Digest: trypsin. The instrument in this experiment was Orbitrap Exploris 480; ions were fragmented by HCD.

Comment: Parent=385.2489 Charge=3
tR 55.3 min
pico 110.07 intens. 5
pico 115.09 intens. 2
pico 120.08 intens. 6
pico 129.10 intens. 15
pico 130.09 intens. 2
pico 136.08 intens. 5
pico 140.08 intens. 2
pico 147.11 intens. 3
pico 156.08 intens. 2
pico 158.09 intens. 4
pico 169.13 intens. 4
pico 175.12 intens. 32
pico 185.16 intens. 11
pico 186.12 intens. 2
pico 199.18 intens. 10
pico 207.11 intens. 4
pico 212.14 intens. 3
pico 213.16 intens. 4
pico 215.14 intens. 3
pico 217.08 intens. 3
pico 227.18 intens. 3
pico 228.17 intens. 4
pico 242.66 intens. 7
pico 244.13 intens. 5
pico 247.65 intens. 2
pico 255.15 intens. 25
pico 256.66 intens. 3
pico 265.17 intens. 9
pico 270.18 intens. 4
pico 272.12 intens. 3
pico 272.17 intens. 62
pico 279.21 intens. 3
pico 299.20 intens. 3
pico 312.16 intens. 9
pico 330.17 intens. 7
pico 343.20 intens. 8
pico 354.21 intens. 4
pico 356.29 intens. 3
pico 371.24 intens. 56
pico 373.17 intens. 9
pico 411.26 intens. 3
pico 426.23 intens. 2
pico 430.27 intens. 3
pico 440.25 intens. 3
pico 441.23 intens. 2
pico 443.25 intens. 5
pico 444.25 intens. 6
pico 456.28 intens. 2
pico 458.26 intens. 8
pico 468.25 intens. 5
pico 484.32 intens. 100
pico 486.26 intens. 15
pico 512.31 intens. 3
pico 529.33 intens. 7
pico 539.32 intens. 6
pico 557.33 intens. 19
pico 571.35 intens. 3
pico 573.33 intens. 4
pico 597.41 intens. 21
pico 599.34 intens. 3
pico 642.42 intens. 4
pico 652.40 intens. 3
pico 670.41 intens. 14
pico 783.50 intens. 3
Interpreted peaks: 175.12 y1 +R, 272.17 y2 +P, 371.24 y3 +V, 186.12 y3++, 484.32 y4 +I, 597.41 y5 +L, 228.17 b2 +VK, 343.20 b3 +D, 444.25 b4 +T, 557.33 b5 +L, 670.41 b6 +L, 783.50 b7 +I, 158.09 y1-NH3, 255.15 y2-NH3, 354.21 y3-NH3, 426.23 b4-H2O, 539.32 b5-H2O, 652.40 b6-H2O, 529.33 a5, 642.42 a6, 185.16 internal IV-CO, 199.18 internal LL-CO, 213.16 internal IV, 215.14 internal TL, 217.08 internal DT, 227.18 internal LL, 244.13 internal KD, 312.16 internal DTL-H2O, 330.17 internal DTL, 443.25 internal DTLL, 458.26 internal KDTL
ID: VKDTLLIVPR
Estimated confidence: very high, 98%
Also possible: none
Formula: C53H96N14O14
Calculated mass: 1152.7230 Da
Intensity explained: 75%
Cleavages seen: 8 of 9
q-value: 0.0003